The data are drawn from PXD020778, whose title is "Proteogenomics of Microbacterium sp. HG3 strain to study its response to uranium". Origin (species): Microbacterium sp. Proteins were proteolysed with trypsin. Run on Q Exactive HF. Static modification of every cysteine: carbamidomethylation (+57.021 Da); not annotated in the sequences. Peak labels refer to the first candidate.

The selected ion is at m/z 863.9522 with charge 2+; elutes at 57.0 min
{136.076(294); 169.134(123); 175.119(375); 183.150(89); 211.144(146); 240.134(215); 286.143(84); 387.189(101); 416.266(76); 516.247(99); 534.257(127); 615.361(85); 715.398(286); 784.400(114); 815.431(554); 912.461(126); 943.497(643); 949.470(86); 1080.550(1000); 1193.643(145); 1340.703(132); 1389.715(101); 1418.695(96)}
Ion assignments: 175.119 = y1+ +R; 416.266 = y4+ +AAV; 615.361 = y6+ +AQ; 815.431 = y8+ +AE; 943.497 = y9+ +Q; 1080.550 = y10+ +H; 1193.643 = y11+ +L; 1340.703 = y12+ +F; 387.189 = b4+; 534.257 = b5+ +F; 784.400 = b7+ +LH; 912.461 = b8+ +Q; 240.134 = b3-H2O+; 516.247 = b5-H2O+
Proposed sequence: GSLEFLHQAEAQAAVR
How sure: highly likely
PTMs: none | Intensity explained: 74% | Cleavages seen: 8 of 15 | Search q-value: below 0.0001 | Order not shown by the fragments: G1-E4, A9-E10, A11-Q12, A13-V15